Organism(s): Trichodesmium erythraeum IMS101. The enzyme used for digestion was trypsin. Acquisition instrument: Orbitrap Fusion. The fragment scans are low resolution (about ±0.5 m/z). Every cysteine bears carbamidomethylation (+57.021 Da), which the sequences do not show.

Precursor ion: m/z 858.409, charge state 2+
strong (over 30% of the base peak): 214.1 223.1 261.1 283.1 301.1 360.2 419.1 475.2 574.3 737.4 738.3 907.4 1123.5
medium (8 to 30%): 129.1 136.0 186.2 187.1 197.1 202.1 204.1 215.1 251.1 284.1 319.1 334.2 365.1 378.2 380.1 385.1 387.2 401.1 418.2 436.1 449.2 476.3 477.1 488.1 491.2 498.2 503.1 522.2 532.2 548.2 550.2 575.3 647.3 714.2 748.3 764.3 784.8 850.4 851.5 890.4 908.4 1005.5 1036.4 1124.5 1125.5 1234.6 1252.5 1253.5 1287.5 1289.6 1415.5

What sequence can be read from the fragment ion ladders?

The precursor sits at m/z 858.409 with charge 2+, so the neutral mass is 1714.803 Da.

The y ions, taken from the C-terminus, build up from water plus a proton (19.018):
y2 204.1: +185.1 = a gap, perhaps A + N, or G + K/Q
y3 261.1: +57.0 = G
y4 360.2: +99.1 = V
y5 475.2: +115.0 = D
y6 574.3: +99.1 = V
y7 737.4: +163.1 = Y
y8 850.4: +113.0 = L/I
y9 907.4: +57.0 = G
y10 1036.4: +129.0 = E
y11 1123.5: +87.1 = S
y12 1252.5: +129.0 = E
y13 1415.5: +163.0 = Y
Subtracting the last y ion from MH+: 300.3 = a gap, perhaps H + Y, or N + W

b series, read from the N-terminus, beginning at a proton (1.007):
b2 214.1: +213.1 = a gap, perhaps G + R, or N + V
b3 301.1: +87.0 = S

Combined: [213.1 Da]SYESEGLYVDVG[185.1 Da]. These steps give only the mass of each gap. I and L are not distinguished.

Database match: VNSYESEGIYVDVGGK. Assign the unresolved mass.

213.1 Da is VN, whose residues add up to 213.111.
185.1 Da is GK, whose residues add up to 185.116.
Total: 1714.805 Da calculated, 1714.803 Da from the precursor.

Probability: 99%
Identified fragments: 129.1 -> y1-H2O, 136.0 -> Y immonium, 186.2 -> a2 or y2-H2O, 187.1 -> y2-NH3, 197.1 -> b2-NH3, 204.1 -> y2, 214.1 -> b2, 261.1 -> y3, 283.1 -> b3-H2O, 301.1 -> b3, 360.2 -> y4, 436.1 -> a4, 475.2 -> y5, 476.3 -> y5 isotope, 574.3 -> y6, 737.4 -> y7, 738.3 -> y7 isotope, 850.4 -> y8, 851.5 -> y8 isotope, 890.4 -> y9-NH3, 907.4 -> y9, 908.4 -> y9 isotope, 1036.4 -> y10, 1123.5 -> y11, 1234.6 -> y12-H2O, 1252.5 -> y12, 1253.5 -> y12 isotope, 1415.5 -> y13